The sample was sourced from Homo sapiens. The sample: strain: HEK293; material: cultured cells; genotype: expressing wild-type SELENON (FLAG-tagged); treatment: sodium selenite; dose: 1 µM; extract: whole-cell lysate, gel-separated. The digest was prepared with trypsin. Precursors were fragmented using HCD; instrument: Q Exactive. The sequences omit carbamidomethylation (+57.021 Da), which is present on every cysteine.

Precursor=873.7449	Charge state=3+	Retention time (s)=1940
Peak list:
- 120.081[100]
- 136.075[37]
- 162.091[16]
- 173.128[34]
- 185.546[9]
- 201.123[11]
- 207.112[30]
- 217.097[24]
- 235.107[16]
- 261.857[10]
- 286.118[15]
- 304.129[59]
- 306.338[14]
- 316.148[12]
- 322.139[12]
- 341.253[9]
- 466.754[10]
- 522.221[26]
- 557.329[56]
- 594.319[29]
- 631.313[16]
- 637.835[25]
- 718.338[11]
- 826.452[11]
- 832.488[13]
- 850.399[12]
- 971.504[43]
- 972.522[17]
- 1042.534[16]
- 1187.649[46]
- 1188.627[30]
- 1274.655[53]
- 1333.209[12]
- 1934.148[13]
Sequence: FSSLDTDGDMYISPEEFKPIAEK
Probability correct: 90%
Other candidates: n/a
Molecular formula: C117H175N25O41S
Theoretical neutral mass: 2618.2098 Da
Precursor mass error: +1.2 ppm
Share of listed intensity explained: 60%
Protein match: Selenoprotein N (SELENON, Q9NZV5)
Protein positions: 76-98
Protein's organism: Homo sapiens
Fragment annotation: y5 = 557.329, y7 +FK = 832.488, y10 2+ +PEE = 594.319, y11 +S = 1274.655, y11 2+ = 637.835, b2 +FS = 235.107, b3 +S = 322.139, b2-H2O = 217.097, b3-H2O = 304.129, a2 = 207.112, int(SL-CO) = 173.128, int(SL) = 201.123, int(SLD) = 316.148, immonium F = 120.081, immonium Y = 136.075